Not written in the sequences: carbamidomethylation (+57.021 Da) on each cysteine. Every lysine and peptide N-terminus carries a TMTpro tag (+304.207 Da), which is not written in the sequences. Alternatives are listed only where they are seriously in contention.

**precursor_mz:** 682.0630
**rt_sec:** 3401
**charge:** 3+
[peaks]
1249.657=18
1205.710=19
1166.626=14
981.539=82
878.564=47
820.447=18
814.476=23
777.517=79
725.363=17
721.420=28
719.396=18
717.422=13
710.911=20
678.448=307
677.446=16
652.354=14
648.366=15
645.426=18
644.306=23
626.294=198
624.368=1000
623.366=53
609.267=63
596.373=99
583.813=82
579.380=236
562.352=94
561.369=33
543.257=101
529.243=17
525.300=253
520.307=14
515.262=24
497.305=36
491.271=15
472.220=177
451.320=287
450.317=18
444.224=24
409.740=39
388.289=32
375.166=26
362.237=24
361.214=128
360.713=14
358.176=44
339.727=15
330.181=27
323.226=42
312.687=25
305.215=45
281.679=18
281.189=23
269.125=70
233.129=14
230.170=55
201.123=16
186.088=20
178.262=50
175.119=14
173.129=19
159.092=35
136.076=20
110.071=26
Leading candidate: GYVPPYNATVVQK
Confidence: high
Precursor mass error: +1.1 ppm
Intensity explained: 71%
From protein: Glutamyl-tRNA(Gln) amidotransferase subunit A, mitochondrial (Qrsl1, Q9CZN8)
Protein positions: 95-107
Residues whose order the peaks leave open: P5-Y6, N7-A8
Explained peaks:
- 136.076: imm. Y
- 173.129: int TV-CO
- 186.088: int NA
- 201.123: int TV
- 281.679: y_2-NH3++
- 305.215: whole tag
- 339.727: y_3++
- 358.176: int PPY
- 362.237: b_1+
- 375.166: int PYN
- 451.320: y_1+
- 472.220: int PPYN
- 497.305: a_2+
- 525.300: b_2+
- 543.257: int PPYNA
- 561.369: y_2-H2O+
- 562.352: y_2-NH3+
- 579.380: y_2+
- 596.373: a_3+
- 624.368: b_3+
- 644.306: int PPYNAT
- 678.448: y_3+
- 710.911: y_10++
- 721.420: b_4+
- 777.517: y_4+
- 878.564: y_5+
- 981.539: b_6+
- 1166.626: b_8+
- 1249.657: b_9-H2O+

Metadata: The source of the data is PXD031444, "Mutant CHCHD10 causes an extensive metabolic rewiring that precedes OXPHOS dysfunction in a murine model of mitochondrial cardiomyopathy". The biological source of the sample is Mus musculus. Proteolysis was carried out with trypsin. MS/MS on Orbitrap Fusion Lumos, fragmentation by HCD.